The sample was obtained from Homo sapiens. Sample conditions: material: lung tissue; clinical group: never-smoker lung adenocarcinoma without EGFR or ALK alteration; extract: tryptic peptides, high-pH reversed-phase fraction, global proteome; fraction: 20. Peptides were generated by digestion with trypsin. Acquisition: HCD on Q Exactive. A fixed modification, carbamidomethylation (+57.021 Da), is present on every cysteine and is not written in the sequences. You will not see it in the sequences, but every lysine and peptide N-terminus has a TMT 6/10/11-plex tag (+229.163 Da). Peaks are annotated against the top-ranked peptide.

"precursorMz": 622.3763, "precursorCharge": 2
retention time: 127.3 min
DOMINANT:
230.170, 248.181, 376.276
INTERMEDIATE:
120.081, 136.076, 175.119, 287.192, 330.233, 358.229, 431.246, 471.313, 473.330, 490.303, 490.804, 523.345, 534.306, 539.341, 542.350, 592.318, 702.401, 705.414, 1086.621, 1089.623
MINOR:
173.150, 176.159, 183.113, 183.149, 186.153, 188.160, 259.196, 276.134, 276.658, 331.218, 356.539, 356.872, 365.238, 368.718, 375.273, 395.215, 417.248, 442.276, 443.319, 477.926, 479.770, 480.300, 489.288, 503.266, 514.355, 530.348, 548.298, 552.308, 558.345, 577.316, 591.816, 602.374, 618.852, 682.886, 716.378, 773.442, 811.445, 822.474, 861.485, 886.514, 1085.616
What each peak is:
mz,ion
136.076,imm(Y)
230.170,tag ion
259.196,a1
287.192,b1
330.233,a2
358.229,b2
376.276,y1
443.319,a3
471.313,b3
514.355,a4
539.341,y2
542.350,b4
702.401,y3
705.414,b5
773.442,y4
Peptide call: GALAYYK
Estimated probability: 99%
Other candidates: nothing close
Calculated mass: 1242.7378 Da
Backbone bonds with an ion: 6 of 6
From protein: RNA polymerase-associated protein CTR9 homolog (CTR9, Q6PD62)
Stretches of unproven order: none